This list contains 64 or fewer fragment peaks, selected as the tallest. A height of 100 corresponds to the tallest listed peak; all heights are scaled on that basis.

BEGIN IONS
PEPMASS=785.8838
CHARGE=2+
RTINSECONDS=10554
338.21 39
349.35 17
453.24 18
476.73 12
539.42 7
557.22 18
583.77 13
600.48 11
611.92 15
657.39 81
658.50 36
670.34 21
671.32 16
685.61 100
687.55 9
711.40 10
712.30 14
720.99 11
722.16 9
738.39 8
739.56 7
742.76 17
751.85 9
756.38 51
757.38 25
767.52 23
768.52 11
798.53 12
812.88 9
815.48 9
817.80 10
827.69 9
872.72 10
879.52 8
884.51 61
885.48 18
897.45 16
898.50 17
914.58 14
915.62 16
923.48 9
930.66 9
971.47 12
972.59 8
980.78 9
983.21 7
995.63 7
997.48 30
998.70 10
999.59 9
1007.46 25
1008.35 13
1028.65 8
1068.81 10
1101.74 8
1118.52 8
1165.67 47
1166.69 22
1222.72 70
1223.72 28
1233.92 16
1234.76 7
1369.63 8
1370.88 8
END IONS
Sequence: NSFGPALQVGFDYR (confidence 99%)
Modifications: none
Elemental formula: C72H103N19O21
Precursor mass error: -2.9 ppm
Bonds covered: 10 of 13
Residues the ladder does not order: N1-S2, P5-A6, Y13-R14
Annotated peaks: 685.61 = y12 2+ | 657.39 = y5 | 1222.72 = y11 | 884.51 = y7 | 756.38 = y6 | 1165.67 = y10 | 338.21 = y2 | 658.50 = y5 isotope | 997.48 = y8 | 1223.72 = y11 isotope | 757.38 = y6 isotope | 1166.69 = y10 isotope | 670.34 = b7-NH3 | 557.22 = b6-NH3 | 885.48 = y7 isotope | 453.24 = y3 | 349.35 = b3 | 897.45 = b9-NH3 | 611.92 = y11 2+ | 914.58 = b9 | 971.47 = b10 | 798.53 = b8-NH3 | 600.48 = y4 | 815.48 = b8 | 687.55 = b7 | 738.39 = y6-H2O | 1369.63 = y12 | 972.59 = b10 isotope | 1118.52 = b11 | 1101.74 = b11-NH3

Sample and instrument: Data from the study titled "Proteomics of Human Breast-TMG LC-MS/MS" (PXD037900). Sample details: organism: Homo sapiens; material: decellularized breast tissue extracellular matrix; method: nanoLC-MS/MS, LTQ-Orbitrap Elite. The protease used was trypsin. The technique used to fragment the peptides was CID. Expect fragment mass errors of up to 0.5 m/z.